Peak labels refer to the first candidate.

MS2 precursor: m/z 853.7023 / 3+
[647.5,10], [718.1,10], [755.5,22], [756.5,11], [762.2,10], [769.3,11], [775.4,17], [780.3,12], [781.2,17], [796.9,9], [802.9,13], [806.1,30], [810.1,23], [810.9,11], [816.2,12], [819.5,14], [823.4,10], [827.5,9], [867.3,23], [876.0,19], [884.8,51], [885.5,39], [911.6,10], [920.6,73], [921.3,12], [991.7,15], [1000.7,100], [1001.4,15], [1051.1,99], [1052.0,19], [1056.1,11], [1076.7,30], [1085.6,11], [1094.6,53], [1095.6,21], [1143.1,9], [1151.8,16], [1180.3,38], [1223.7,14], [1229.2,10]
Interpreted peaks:
mz,ion
780.3,y7
867.3,y8
647.5,y12++
755.5,y14++
806.1,y15++
884.8,y17++
920.6,y18++
1000.7,y19++
1051.1,y20++
1094.6,y21++
1151.8,y22++
1180.3,y23++
1223.7,y24++
816.2,y24+++
769.3,b16-H2O++
Peptide: LSGNSTC[Carbamidomethyl]ASATSETTSHSTC[Carbamidomethyl]GSVTR
Match confidence: 0.99
PTMs: carbamidomethylation on C7 and carbamidomethylation on C20 | Calculated monoisotopic mass: 2558.0973 Da | Mass error: -4.8 ppm | Matched intensity: 60% | Backbone bonds with an ion: 13 of 24 | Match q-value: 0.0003 | Protein: Transmembrane protein 266 (Tmem266, Q8BZB3) | Location: 377-401 | Protein's organism: Mus musculus | Neutral mass: 2558.085 Da | Order not fixed by the main ion series: S9-A10, S12-E13, T14-H17, T19-R25

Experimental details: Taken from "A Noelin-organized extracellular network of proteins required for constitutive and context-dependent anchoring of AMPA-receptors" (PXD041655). The study covers Mus musculus and Rattus norvegicus. Sample conditions: method: Orbitrap Elite, nanoLC-MS/MS, CID top-10, positive; genotype: wild type; treatment: affinity purification with anti-GluA1-4 antibody mix. Proteolysis: trypsin. The peptide ions were fragmented by CID. The fragment scans are low resolution (about ±0.5 m/z).